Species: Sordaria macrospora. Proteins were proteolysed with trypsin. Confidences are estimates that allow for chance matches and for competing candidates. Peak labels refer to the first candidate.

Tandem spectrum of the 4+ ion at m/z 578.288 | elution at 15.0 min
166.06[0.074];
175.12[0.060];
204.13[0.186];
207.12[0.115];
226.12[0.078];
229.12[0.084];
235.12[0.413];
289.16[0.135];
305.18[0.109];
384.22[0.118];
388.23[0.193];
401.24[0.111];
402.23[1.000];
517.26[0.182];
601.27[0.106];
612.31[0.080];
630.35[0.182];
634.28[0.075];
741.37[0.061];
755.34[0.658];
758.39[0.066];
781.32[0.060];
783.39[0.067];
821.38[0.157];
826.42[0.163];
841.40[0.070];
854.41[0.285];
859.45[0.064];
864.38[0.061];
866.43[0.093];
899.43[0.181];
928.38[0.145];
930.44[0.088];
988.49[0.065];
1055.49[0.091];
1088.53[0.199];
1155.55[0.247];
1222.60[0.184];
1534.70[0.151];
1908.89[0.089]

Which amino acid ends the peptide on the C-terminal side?
That is lysine (K).

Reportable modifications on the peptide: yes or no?
No, nothing to report.

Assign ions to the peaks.
402.23: y4; 755.34: b7; 235.12: internal PH; 854.41: b8; 1088.53: b10; 204.13: y2; 1222.60: y11; 630.35: y6; 517.26: y5; 826.42: a8; 1534.70: b14-H2O; 384.22: y4-H2O; 207.12: internal PH-CO; 305.18: y3; 1908.89: b17; 229.12: internal LD; 758.39: y7; 988.49: y9; 859.45: y8; 741.37: y7-NH3

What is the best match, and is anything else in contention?
GPNSRQDVPHPHETQLDPTGK (confidence 99%)

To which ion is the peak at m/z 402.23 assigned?
Peak m/z 402.23 -> y4: the last 4 residues (PTGK), charge 1+.

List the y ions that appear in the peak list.
y2, y3, y4, y5, y6, y7, y8, y9 and y11.

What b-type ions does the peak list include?
b7, b8, b10 and b17.